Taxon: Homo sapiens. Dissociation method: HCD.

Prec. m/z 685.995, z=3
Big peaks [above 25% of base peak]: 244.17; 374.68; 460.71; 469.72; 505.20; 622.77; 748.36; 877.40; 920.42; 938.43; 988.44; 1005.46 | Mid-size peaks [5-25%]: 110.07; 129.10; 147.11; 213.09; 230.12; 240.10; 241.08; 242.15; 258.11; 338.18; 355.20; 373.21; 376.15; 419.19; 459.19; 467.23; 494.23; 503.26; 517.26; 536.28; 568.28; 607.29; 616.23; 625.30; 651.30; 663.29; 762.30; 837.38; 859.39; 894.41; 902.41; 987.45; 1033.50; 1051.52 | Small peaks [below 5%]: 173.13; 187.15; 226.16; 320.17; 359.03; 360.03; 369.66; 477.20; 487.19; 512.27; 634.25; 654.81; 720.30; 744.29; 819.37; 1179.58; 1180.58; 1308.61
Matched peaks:
147.11 y1
244.17 y2
373.21 y3
536.28 y4
651.30 y5
748.36 y6
374.68 y6^2
877.40 y7
1005.46 y8
338.18 b3
467.23 b4
568.28 b5
625.30 b6
837.38 b8
419.19 b8^2
938.43 b9
469.72 b9^2
1051.52 b10
1179.58 b11
1308.61 b12
654.81 b12^2
129.10 y1-18
226.16 y2-18
355.20 y3-18
859.39 y7-18
987.45 y8-18
988.44 y8-17
494.23 y8-18^2
320.17 b3-18
607.29 b6-18
819.37 b8-18
920.42 b9-18
460.71 b9-18^2
1033.50 b10-18
517.26 b10-18^2
173.13 a2
213.09 int(PD)
230.12 int(QE-28)
240.10 int(QE-18)
242.15 int(IQ)
258.11 int(QE)
376.15 int(PDY)
505.20 int(EPDY)
110.07 imm H
1180.58 b11 M+1
Match: SIHETGPDTIQEPDYEPK (prob. 0.99)
Modified residues: none | Intensity explained: 85% | Backbone bonds with an ion: 14 of 17 | Protein's organism: Homo sapiens